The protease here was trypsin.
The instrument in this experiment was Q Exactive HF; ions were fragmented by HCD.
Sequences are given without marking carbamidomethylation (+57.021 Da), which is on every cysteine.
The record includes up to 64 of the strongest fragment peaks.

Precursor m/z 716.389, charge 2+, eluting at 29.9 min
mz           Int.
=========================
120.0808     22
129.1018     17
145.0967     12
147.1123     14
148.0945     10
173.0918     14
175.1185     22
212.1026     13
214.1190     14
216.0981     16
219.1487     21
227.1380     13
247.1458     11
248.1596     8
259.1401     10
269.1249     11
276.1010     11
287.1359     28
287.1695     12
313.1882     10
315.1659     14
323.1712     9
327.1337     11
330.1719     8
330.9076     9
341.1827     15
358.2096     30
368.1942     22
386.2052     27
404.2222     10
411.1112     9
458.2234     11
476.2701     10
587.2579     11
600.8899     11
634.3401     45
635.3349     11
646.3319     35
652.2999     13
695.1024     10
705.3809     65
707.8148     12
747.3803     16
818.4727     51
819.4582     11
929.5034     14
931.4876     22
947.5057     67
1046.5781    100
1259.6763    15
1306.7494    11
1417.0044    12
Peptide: ATGGVVEIAGTDITK [99%]
Modified residues: none
Monoisotopic mass: 1430.7617 Da
Bond coverage: 10 of 14
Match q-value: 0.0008
Observed mass: 1430.763 Da
Stretches of unproven order: A1-T2, G10-T11, D12-I13
Peak identities: y1-H2O 129.10; a2 145.10; y1 147.11; b2 173.09; b3-H2O 212.10; int. GGV 214.12; int. TGG 216.10; y2 248.16; a4 259.14; b4-H2O 269.12; b4 287.14; int. GGVV 313.19; int. TGGV 315.17; a5 358.21; b5-H2O 368.19; b5 386.21; y4 476.27; y6 634.34; y7 705.38; y8 818.47; y9-H2O 929.50; y9 947.51; y10 1046.58; y13 1259.68